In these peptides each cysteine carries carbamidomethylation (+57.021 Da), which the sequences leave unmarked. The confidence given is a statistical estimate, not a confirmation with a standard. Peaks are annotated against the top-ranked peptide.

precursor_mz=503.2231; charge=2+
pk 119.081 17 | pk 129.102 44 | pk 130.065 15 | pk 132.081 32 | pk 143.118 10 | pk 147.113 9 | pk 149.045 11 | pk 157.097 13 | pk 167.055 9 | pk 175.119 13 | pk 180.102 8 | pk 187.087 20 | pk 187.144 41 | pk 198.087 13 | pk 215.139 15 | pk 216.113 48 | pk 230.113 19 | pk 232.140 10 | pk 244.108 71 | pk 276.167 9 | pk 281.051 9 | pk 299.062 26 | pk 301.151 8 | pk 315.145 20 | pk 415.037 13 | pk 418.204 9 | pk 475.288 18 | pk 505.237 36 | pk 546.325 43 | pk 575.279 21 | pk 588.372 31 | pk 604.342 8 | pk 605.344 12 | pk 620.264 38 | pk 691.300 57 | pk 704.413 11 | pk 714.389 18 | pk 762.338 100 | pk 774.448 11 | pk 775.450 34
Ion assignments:
mz,ion
175.12,y1+
232.14,y2+
418.20,y4+
505.24,y5+
620.26,y6+
691.30,y7+
762.34,y8+
244.11,b2+
315.15,b3+
216.11,a2+
Sequence: GWAADSGEGR
P(correct): 99%
Modifications: none; Chemical formula: C41H60N14O16; Theoretical neutral mass: 1004.4312 Da; Explained intensity: 42%; Cleavages seen: 7 of 9; Protein match: 6-phosphogluconate dehydrogenase (gnd, A0A2A2UQ37); Position in protein: 230-239; Protein's organism: Streptomyces albidoflavus; Neutral mass: 1004.432 Da; Residues whose order the peaks leave open: G1-W2, G7-E8

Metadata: Proteins were cut into peptides with trypsin. The spectra come from Orbitrap Exploris 480, and fragmentation was by HCD.